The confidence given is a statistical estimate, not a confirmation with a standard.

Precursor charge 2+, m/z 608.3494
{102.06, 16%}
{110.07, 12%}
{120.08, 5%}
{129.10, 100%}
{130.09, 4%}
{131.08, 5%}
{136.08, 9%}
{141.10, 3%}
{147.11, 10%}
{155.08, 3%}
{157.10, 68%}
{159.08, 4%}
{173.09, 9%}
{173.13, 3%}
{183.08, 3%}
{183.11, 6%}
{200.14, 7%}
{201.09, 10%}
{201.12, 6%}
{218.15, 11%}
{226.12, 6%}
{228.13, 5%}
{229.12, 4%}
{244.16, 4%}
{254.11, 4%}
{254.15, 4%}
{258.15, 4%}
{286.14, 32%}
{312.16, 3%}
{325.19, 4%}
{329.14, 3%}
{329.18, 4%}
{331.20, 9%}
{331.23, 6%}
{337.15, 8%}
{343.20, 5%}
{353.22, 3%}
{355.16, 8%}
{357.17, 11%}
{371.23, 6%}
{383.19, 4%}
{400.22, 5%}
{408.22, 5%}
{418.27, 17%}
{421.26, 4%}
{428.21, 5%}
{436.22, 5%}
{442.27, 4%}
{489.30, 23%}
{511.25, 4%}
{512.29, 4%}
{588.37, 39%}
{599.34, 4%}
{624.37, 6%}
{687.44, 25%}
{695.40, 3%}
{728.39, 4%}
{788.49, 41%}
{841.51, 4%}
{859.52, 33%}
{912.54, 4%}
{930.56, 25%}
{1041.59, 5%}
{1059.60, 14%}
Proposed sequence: GVEAATVVASLAK (99%)
Modified residues: none
Formula: C53H94N14O18
Bonds covered: 11 of 12
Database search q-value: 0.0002
Precursor neutral mass: 1214.684 Da
Fragment annotation:
mz,ion
147.11,y1
218.15,y2
331.23,y3
418.27,y4
489.30,y5
588.37,y6
687.44,y7
788.49,y8
859.52,y9
930.56,y10
1059.60,y11
157.10,b2
286.14,b3
357.17,b4
428.21,b5
130.09,y1-NH3
200.14,y2-H2O
201.12,y2-NH3
841.51,y9-H2O
421.26,y9-H2O++
912.54,y10-H2O
1041.59,y11-H2O
511.25,b6-H2O
129.10,a2
258.15,a3
329.18,a4
400.22,a5
599.34,precursor-H2O++
131.08,internal AS-CO
155.08,internal AT-H2O
159.08,internal AS
173.09,internal AT
183.08,internal EA-H2O
201.09,internal EA
229.12,internal VE
343.20,internal AATV
371.23,internal ATVV
102.06,imm. E

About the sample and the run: Sample species: Aedes aegypti aegypti. Recorded for this sample: material: eggshell from mature ovarian follicles; extract: 6 M guanidine hydrochloride extraction, gel band; time: 4 days after blood meal. The digest was prepared with trypsin. The mass spectrometer was Q Exactive Plus.